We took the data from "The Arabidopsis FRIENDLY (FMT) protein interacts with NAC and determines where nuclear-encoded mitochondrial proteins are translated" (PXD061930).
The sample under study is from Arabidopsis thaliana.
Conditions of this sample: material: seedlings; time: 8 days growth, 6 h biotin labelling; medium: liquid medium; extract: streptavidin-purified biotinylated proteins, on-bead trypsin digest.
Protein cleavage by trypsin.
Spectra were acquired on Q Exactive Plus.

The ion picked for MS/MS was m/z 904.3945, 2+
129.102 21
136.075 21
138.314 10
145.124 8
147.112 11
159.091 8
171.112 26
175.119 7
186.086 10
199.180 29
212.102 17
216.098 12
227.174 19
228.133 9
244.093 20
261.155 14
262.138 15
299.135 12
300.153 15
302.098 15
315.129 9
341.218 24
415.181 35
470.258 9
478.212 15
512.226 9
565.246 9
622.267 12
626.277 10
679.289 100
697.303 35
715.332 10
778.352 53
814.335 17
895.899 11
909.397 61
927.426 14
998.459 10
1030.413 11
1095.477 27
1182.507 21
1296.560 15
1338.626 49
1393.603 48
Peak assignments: 147.112 (y1) | 262.138 (y2) | 478.212 (y4) | 565.246 (y5) | 622.267 (y6) | 679.289 (y7) | 778.352 (y8) | 909.397 (y9) | 1095.477 (y10) | 1182.507 (y11) | 1296.560 (y12) | 1393.603 (y13) | 697.303 (y13(2+)) | 171.112 (b2) | 300.153 (b3) | 415.181 (b4) | 626.277 (b6) | 129.102 (y1-H2O) | 212.102 (PN internal) | 299.135 (PNS internal) | 302.098 (GED internal) | 159.091 (imm W)
Match: LGEDPNSWMVGGSTDDK
Probability: 0.99
Error: +0.8 ppm
Explained intensity: 64%
Cleavages seen: 14 of 16
Precursor neutral mass: 1806.774 Da
Order taken from the database: L1-G2, T14-D15